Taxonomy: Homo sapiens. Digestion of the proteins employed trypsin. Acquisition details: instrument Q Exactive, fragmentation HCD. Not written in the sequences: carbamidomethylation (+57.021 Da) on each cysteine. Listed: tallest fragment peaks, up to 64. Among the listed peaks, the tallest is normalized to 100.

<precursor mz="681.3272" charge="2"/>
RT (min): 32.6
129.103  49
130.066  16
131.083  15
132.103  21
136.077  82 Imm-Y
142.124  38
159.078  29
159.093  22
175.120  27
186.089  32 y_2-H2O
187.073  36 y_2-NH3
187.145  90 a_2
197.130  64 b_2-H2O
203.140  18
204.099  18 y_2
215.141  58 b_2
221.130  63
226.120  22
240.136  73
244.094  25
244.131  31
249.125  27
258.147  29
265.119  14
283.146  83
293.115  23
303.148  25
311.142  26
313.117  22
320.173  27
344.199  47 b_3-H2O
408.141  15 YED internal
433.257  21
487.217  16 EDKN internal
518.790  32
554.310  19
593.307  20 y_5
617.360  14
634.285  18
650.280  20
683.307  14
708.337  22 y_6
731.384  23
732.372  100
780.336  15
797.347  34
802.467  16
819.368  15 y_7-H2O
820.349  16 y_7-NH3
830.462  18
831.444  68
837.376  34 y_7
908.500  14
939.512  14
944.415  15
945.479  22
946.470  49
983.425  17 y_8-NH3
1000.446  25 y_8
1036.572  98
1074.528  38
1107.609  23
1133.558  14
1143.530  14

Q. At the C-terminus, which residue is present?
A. Glycine, written G.

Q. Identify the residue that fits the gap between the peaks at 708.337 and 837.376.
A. The gap comes to 129.039. The residue that fits is glutamate (E), residue mass 129.043.

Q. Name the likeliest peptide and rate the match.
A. ITFYEDKNFQG (firm, 99%)

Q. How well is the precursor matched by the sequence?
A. The error is +7.3 ppm relative to the theoretical m/z of 681.3222.

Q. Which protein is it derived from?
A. Gamma-crystallin S (CRYGS, P22914), residues 8 to 18.

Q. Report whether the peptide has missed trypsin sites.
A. 1 left uncut: after K7.

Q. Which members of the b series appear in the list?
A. b2.